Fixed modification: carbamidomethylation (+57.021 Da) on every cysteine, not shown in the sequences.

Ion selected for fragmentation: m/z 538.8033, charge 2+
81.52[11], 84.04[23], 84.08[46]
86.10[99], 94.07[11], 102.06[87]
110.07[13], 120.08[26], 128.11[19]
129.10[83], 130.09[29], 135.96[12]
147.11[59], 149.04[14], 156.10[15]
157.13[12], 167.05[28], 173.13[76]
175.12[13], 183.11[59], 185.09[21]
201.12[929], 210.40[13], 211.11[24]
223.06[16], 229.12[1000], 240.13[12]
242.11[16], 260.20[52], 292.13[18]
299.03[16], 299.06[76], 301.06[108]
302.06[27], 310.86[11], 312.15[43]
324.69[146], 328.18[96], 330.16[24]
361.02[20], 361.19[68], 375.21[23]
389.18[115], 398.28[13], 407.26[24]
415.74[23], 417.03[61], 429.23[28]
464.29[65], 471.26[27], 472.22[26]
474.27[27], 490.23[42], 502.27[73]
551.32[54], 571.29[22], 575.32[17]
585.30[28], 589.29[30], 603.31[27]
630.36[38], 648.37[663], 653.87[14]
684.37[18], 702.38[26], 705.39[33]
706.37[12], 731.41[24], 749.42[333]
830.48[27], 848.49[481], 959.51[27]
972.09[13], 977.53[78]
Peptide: VEVTPSGFIK (99%)
Modifications: none; Molecular formula: C50H81N11O15; Calculated monoisotopic mass: 1075.5914 Da; Matched intensity: 81%; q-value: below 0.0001; Protein's organism: Bacillus atrophaeus; Measured neutral mass: 1075.592 Da; Stretches of unproven order: none
Explained peaks: {"229.12": "b(2)", "201.12": "a(2)", "648.37": "y(6)", "848.49": "y(8)", "749.42": "y(7)", "324.69": "y(6)^2", "389.18": "internal PSGF", "86.10": "imm L/I", "328.18": "b(3)", "102.06": "imm E", "129.10": "y(1)-H2O", "977.53": "y(9)", "502.27": "internal PSGFI", "464.29": "y(4)", "147.11": "y(1)", "551.32": "y(5)", "260.20": "y(2)", "84.08": "imm K-NH3", "312.15": "internal EVT-H2O", "630.36": "y(6)-H2O", "130.09": "y(1)-NH3", "429.23": "b(4)", "830.48": "y(8)-H2O", "120.08": "imm F", "731.41": "y(7)-H2O", "330.16": "internal EVT", "407.26": "y(3)", "211.11": "b(2)-H2O", "84.04": "imm E-H2O", "375.21": "y(7)^2", "415.74": "y(8)-H2O^2", "185.09": "internal PS", "292.13": "internal SGF", "242.11": "internal PSG"}

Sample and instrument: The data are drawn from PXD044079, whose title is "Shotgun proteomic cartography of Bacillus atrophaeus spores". Taxon: Bacillus atrophaeus ATCC 9372. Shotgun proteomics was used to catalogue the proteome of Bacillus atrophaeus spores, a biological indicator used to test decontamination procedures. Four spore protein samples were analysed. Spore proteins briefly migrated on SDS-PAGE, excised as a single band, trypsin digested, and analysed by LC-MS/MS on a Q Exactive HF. The sample: strain: ATCC 9372; material: spores; extract: SDS-PAGE single band, trypsin digest. Protease: trypsin. Mass spectrometer: Q Exactive HF.